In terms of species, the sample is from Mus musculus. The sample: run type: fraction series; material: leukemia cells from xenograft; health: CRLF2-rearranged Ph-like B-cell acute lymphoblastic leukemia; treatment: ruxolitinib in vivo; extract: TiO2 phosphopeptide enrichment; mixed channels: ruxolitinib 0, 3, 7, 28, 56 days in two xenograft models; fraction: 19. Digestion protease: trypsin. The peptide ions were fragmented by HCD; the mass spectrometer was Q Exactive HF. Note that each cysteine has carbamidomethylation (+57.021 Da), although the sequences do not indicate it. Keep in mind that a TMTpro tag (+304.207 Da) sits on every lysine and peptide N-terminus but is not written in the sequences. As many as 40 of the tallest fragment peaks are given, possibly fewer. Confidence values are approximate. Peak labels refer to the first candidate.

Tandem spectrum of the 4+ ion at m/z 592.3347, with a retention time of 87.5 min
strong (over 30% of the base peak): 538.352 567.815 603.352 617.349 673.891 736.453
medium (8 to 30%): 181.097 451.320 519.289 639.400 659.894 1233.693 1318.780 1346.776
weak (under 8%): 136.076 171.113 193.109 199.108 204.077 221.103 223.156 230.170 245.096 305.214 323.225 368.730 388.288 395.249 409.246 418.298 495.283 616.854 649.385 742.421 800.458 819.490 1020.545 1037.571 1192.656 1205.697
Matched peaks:
mz,ion
451.32,y(1)
538.35,y(2)
639.40,y(3)
736.45,y(4)
368.73,y(4)^2+
1020.55,y(6)
616.85,y(8)^2+
418.30,b(1)
409.25,b(4)^2+
1037.57,b(6)
519.29,b(6)^2+
567.82,b(7)^2+
1233.69,b(8)
617.35,b(8)^2+
1346.78,b(9)
673.89,b(9)^2+
742.42,b(10)^2+
495.28,b(10)^3+
819.49,y(5)-CH4SO
800.46,b(4)-NH3
1205.70,a(8)
1318.78,a(9)
171.11,int(PT-CO)
181.10,int(PT-H2O)
199.11,int(PT)
245.10,int(M(ox)P)
136.08,imm(Y)
305.21,cleaved tag
First choice: LRNEYGPVLHM(ox)PTSK
Confidence in the match: 99%
Lower-ranked matches: -
Modifications: oxidation on M11
Intensity explained: 80%
Organism: Mus musculus
Order not shown by the fragments: R2-E4, Y5-G6